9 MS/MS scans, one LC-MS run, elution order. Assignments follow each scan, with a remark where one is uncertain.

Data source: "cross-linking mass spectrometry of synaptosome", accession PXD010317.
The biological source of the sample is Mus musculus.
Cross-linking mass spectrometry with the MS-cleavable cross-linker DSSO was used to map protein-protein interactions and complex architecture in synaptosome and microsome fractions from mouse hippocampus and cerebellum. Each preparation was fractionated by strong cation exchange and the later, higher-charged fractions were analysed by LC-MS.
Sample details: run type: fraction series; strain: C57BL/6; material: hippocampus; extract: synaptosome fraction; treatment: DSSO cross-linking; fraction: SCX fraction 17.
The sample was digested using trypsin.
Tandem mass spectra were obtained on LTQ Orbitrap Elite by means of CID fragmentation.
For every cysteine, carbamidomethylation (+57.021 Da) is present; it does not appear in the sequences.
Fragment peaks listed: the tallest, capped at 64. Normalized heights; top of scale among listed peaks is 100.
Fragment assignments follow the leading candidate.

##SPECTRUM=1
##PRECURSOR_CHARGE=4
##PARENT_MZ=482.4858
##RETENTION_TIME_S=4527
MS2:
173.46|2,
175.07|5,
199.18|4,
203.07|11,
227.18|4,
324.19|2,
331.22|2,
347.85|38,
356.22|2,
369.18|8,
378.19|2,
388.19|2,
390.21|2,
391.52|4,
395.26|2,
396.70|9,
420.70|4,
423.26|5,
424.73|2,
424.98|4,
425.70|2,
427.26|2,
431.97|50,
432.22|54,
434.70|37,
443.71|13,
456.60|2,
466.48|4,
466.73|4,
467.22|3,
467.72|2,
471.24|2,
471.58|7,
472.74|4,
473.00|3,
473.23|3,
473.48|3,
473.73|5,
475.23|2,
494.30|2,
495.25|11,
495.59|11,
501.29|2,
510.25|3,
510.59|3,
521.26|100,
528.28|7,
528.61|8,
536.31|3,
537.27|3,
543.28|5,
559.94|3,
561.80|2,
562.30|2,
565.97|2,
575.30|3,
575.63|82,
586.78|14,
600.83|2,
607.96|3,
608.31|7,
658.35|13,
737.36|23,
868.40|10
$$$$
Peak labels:
ion	m/z
a2	175.07
b2	203.07
y9³⁺	347.85
b7-H2O²⁺	369.18
b7²⁺	378.19
y10³⁺	391.52
y15⁴⁺	431.97
y15⁴⁺ isotope	432.22
b8-H2O²⁺	434.70
b8²⁺	443.71
y8²⁺	472.74
y13³⁺	510.25
y13³⁺ isotope	510.59
y9²⁺	521.26
b5-H2O	537.27
y14³⁺	543.28
y15³⁺	575.63
y10²⁺	586.78
b7-H2O	737.36
b8-H2O	868.40
Matches:
  DSPVRAEMPGNLQHYGR, 90%
Chemical formula: C81H127N27O26S | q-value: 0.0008

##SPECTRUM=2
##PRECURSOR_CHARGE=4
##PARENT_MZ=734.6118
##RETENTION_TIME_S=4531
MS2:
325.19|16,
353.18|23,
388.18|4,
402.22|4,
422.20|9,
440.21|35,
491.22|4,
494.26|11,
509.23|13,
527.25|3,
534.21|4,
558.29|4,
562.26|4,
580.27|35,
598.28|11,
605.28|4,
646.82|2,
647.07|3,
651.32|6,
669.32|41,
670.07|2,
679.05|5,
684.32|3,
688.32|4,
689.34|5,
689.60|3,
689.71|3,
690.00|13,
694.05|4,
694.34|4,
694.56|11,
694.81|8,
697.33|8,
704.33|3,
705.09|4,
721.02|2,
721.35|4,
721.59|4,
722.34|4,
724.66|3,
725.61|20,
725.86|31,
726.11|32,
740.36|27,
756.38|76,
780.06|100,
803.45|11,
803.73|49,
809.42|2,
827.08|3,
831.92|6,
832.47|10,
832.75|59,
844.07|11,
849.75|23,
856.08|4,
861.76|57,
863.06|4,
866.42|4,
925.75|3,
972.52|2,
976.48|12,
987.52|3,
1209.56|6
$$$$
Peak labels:
ion	m/z
a4	325.19
b4	353.18
y7²⁺	402.22
b5-H2O	422.20
b5	440.21
y9²⁺	494.26
b6-H2O	509.23
b6	527.25
b7-H2O	580.27
b7	598.28
b8	669.32
b9-H2O	722.34
b9	740.36
y21³⁺	756.38
y22³⁺	780.06
y23³⁺	803.73
y24³⁺	832.75
y25³⁺	861.76
y18²⁺	976.48
y9	987.52
Matches:
  [Gln->pyro-Glu]-QAGLSSAAAPFSSDSPRPTHPSPQSSTRK, 90%
Chemical formula: C124H195N39O44 | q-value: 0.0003

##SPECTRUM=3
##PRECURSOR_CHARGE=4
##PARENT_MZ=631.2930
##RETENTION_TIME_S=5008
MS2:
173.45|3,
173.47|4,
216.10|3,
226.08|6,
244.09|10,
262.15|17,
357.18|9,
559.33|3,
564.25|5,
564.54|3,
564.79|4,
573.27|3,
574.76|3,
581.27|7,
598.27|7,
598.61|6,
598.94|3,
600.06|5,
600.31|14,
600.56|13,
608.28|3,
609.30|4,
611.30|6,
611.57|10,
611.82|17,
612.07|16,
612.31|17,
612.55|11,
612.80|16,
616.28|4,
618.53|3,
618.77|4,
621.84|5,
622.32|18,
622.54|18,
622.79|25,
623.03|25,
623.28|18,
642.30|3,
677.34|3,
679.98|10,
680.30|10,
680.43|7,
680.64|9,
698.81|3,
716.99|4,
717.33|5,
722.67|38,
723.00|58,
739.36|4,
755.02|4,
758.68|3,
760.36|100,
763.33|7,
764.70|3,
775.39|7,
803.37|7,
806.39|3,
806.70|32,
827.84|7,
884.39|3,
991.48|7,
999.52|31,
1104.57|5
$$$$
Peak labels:
ion	m/z
a2	216.10
b2-H2O	226.08
b2	244.09
b3	357.18
b5-H2O	581.27
y16³⁺	679.98
y11²⁺	698.81
y17³⁺	722.67
y17³⁺ isotope	723.00
y18³⁺	760.36
y12²⁺	763.33
y19³⁺	803.37
y13²⁺	827.84
y14²⁺	884.39
Matches:
  NEIQNRLEEDQEDM[Oxidation]NELMKK, 50%
  NEIQNRLEEDQEDMNELM[Oxidation]KK, 40%
Too few site-determining ions to place the modification firmly.

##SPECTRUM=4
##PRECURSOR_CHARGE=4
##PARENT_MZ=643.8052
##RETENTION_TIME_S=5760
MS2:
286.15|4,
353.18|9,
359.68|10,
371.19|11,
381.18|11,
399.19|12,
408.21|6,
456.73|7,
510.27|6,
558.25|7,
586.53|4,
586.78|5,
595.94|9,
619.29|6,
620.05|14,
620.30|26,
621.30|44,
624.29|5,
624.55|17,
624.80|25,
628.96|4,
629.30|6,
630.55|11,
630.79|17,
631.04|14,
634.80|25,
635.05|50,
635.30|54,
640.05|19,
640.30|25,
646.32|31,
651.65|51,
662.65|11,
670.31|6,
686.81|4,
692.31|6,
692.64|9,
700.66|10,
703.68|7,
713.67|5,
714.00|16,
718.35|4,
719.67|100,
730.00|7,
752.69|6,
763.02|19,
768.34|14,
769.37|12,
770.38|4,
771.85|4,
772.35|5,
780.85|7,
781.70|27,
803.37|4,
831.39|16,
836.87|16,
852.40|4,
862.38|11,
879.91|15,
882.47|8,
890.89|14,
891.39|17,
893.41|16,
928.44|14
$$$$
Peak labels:
ion	m/z
b4-NH3	399.19
b10-H2O²⁺	510.27
y13³⁺	558.25
y20⁴⁺	586.53
y20⁴⁺ isotope	586.78
y14³⁺	595.94
y15³⁺	628.96
y5-NH3	629.30
y5	646.32
y16³⁺	662.65
b7-H2O	670.31
y11²⁺	686.81
y17³⁺	700.66
y18³⁺	719.67
y19³⁺	752.69
y12²⁺	768.34
b14-H2O²⁺	780.85
y20³⁺	781.70
y13²⁺	836.87
b15-H2O²⁺	862.38
b9-H2O	882.47
b16-H2O²⁺	890.89
b16-H2O²⁺ isotope	891.39
y14²⁺	893.41
Matches:
  QTSVGNTVLHYCSMYGKPECLK, 99%
Chemical formula: C110H174N30O35S3 | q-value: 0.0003

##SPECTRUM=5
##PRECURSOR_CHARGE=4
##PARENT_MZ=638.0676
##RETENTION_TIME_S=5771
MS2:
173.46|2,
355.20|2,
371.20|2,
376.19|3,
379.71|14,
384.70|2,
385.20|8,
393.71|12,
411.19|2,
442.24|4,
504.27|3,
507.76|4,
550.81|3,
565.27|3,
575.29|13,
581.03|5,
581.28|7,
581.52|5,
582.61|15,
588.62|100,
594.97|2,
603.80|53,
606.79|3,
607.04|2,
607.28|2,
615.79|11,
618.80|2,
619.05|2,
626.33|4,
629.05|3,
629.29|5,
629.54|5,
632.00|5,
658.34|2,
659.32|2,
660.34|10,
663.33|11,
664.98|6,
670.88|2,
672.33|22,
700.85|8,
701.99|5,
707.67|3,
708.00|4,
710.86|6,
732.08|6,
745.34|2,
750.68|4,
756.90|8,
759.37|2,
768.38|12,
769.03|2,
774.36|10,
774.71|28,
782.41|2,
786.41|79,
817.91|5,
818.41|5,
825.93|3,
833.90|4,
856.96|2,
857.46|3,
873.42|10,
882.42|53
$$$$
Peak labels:
ion	m/z
b7-H2O²⁺	384.70
b7-NH3²⁺	385.20
b7²⁺	393.71
b8²⁺	442.24
b9²⁺	507.76
b10²⁺	565.27
y10²⁺	575.29
y16³⁺	588.62
y11²⁺	603.80
b11-H2O²⁺	606.79
b11-NH3²⁺	607.28
b11²⁺	615.79
y12²⁺	660.34
b12-H2O²⁺	663.33
b12²⁺	672.33
b13²⁺	700.85
y13²⁺	710.86
y14-H2O²⁺	759.37
y14²⁺	768.38
b7	786.41
y15²⁺	833.90
y16-H2O²⁺	873.42
y16²⁺	882.42
Matches:
  SNTRDVIPMDTLGPDGYATVDRR, 90%
Chemical formula: C106H173N33O38S | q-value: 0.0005

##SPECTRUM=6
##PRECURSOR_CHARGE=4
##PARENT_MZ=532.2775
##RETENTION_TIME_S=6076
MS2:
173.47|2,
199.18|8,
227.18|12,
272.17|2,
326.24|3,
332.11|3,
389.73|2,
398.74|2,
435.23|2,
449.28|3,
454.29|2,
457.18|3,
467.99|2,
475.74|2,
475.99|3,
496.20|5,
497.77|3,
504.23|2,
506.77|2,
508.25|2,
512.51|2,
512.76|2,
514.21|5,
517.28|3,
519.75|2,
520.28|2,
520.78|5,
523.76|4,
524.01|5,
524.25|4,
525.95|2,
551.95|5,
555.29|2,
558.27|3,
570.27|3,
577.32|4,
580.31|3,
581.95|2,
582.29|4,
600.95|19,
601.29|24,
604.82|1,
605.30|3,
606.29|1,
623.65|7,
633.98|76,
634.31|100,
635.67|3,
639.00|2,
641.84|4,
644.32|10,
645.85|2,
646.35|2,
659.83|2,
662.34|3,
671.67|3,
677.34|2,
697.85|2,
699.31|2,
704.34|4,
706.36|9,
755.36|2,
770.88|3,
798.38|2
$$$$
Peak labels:
ion	m/z
a2	199.18
b2	227.18
b3	326.24
y17⁴⁺	475.74
y17⁴⁺ isotope	475.99
y8²⁺	497.77
y9²⁺	555.29
y14³⁺	558.27
y15³⁺	581.95
y16³⁺	600.95
y16³⁺ isotope	601.29
y10²⁺	604.82
y17³⁺	633.98
y17³⁺ isotope	634.31
y11²⁺	662.34
y18³⁺	671.67
y12²⁺	697.85
y13²⁺	755.36
Matches:
  LLVGAYDADVDIRDYSGRK, 99%
Chemical formula: C93H148N26O31 | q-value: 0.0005

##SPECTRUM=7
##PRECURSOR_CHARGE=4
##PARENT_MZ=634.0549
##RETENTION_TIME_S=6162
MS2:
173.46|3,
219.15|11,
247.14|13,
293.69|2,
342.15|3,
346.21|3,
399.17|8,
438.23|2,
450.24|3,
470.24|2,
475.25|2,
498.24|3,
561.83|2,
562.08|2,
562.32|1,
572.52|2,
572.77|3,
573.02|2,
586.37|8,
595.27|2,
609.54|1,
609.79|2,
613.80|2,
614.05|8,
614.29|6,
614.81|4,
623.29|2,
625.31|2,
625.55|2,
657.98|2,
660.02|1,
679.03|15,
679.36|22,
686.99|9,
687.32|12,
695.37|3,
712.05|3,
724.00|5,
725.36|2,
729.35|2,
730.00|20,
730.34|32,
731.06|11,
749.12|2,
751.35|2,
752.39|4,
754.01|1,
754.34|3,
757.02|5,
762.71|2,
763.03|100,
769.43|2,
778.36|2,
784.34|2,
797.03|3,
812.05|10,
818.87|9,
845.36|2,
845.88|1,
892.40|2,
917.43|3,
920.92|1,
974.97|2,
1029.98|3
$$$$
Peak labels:
ion	m/z
a2	219.15
b2	247.14
b3	346.21
b4	475.25
y20⁴⁺	572.52
y20⁴⁺ isotope	572.77
y20⁴⁺ 2nd isotope	573.02
y17³⁺	657.98
y18³⁺	686.99
y18³⁺ isotope	687.32
y19³⁺	730.00
y19³⁺ isotope	730.34
y20³⁺	763.03
b7	778.36
y21³⁺	812.05
y18²⁺	1029.98
Matches:
  VFVESSETVDHQAAFTDSHLWK, 90%
Chemical formula: C114H165N29O37 | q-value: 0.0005

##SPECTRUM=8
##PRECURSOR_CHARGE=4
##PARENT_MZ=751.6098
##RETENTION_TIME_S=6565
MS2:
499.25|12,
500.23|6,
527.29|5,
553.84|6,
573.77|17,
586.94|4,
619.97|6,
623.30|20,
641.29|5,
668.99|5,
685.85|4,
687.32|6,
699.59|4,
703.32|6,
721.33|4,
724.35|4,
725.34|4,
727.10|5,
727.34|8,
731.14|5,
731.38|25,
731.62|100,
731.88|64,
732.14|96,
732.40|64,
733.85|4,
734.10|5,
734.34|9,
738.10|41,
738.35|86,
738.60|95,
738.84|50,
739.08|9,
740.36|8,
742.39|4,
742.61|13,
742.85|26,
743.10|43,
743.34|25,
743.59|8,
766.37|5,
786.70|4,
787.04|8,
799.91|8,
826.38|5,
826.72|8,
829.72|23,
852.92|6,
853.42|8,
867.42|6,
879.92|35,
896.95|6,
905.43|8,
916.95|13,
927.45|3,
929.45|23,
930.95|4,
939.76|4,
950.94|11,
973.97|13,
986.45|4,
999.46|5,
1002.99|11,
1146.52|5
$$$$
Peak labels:
ion	m/z
b8²⁺	500.23
b4	527.29
b9²⁺	573.77
y16³⁺	586.94
y17³⁺	619.97
b10²⁺	623.30
y18³⁺	668.99
y13²⁺	685.85
b11²⁺	703.32
y14²⁺	742.39
y15²⁺	799.91
y22³⁺	826.38
y22³⁺ isotope	826.72
y16²⁺	879.92
y17²⁺	929.45
b8	999.46
y18²⁺	1002.99
b9	1146.52
Matches:
  ERIQPEDMFVCDINEQDISGPPASKK, 90%
Chemical formula: C127H203N35O45S2 | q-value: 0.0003

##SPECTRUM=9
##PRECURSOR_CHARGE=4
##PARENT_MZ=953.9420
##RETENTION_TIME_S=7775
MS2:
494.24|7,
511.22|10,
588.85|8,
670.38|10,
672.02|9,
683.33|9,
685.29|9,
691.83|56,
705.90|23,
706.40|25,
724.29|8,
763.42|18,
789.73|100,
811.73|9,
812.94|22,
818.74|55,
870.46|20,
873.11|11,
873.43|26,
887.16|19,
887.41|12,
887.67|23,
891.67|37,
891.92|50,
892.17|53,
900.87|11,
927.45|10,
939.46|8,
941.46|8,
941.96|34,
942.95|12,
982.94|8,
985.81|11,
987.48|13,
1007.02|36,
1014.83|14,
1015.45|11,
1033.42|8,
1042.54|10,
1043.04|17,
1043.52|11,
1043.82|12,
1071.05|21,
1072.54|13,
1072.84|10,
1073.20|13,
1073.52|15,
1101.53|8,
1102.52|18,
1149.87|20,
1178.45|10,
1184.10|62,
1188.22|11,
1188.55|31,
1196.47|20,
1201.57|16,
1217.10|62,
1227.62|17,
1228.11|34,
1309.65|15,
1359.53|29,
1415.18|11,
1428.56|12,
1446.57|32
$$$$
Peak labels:
ion	m/z
b4	511.22
y10²⁺	588.85
y11²⁺	670.38
b6	685.29
y12²⁺	705.90
y12²⁺ isotope	706.40
y13²⁺	763.42
y21³⁺	789.73
y14²⁺	812.94
y22³⁺	818.74
y15²⁺	870.46
y23³⁺	873.11
y24³⁺	927.45
y16-H2O²⁺	941.46
y16-NH3²⁺	941.96
y17²⁺	1007.02
y18²⁺	1042.54
y18²⁺ isotope	1043.04
y19²⁺	1071.05
y30³⁺	1101.53
b11-H2O	1178.45
y21²⁺	1184.10
y32³⁺	1188.22
y32³⁺ isotope	1188.55
b11	1196.47
y22²⁺	1227.62
b12	1359.53
b13-H2O	1428.56
b13	1446.57
Matches:
  YSPYSSSSSSYYSPEGALCDVDAYGTVQLRPLHR, 90%
Chemical formula: C167H246N44O57S | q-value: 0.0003